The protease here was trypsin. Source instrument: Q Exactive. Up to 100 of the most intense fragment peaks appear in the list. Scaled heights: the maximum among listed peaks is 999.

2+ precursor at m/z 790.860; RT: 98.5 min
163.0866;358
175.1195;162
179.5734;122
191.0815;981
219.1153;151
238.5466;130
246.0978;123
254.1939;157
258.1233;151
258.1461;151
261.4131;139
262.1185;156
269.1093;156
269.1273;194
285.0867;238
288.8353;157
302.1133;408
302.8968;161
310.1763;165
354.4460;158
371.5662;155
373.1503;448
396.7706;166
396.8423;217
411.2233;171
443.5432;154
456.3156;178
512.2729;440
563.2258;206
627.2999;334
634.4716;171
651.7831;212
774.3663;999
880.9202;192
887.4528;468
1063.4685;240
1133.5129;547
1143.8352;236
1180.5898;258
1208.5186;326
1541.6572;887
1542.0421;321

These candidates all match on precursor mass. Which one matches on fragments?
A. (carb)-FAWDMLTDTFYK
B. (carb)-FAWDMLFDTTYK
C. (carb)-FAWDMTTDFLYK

Answer: B ((carb)-FAWDMLFDTTYK). For the b and y ions, the match counts are 7 for A, 10 for B and 6 for C.

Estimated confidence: 90%
Assignments: 774.3663 y6+, 191.0815 b1+, 1133.5129 y9+, 887.4528 y7+, 373.1503 internal AWD, 512.2729 y4+, 302.1133 internal WD, 163.0866 a1+, 627.2999 y5+, 651.7831 y10-NH3++, 563.2258 b4+, 411.2233 y3+, 310.1763 y2+, 262.1185 b2+, 258.1233 internal AW